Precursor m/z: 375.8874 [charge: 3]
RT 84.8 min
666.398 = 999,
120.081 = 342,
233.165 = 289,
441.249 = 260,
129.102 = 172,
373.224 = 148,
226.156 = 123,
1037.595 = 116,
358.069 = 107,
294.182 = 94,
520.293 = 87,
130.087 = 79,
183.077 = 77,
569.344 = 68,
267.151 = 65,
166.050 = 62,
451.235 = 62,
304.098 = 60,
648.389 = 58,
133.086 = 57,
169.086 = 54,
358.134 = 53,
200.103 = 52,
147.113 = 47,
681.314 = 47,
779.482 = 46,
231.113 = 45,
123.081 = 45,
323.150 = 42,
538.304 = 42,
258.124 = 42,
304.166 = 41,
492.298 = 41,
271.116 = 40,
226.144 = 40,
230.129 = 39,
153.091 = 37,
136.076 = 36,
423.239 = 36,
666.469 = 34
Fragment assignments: 147.113 -> y1+ | 294.182 -> y2+ | 441.249 -> y3+ | 569.344 -> y4+ | 666.398 -> y5+ | 779.482 -> y6+ | 200.103 -> b2+ | 129.102 -> y1-H2O+ | 130.087 -> y1-NH3+ | 423.239 -> y3-H2O+ | 183.077 -> b2-NH3+ | 226.156 -> internal PK | 373.224 -> internal PKF | 520.293 -> internal PKFF | 120.081 -> imm. F
Likeliest peptide: AQFIPKFFK
Confidence in the match: 99%
PTMs: none | Backbone bonds with an ion: 7 of 8 | From protein: Apoptosis inhibitor 5 (API5, Q9BZZ5) | Location: 46-54 | Protein's organism: Homo sapiens | Precursor neutral mass: 1124.640 Da

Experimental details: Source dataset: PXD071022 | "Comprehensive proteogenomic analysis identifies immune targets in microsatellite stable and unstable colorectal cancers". The origin of the sample is Homo sapiens. Recorded for this sample: material: primary tumor tissue (colon); clinical group: colorectal adenocarcinoma; extract: HLA class I peptides (W6/32 immunoprecipitation). Measurement was carried out with no protease digestion. The instrument was Orbitrap Ascend.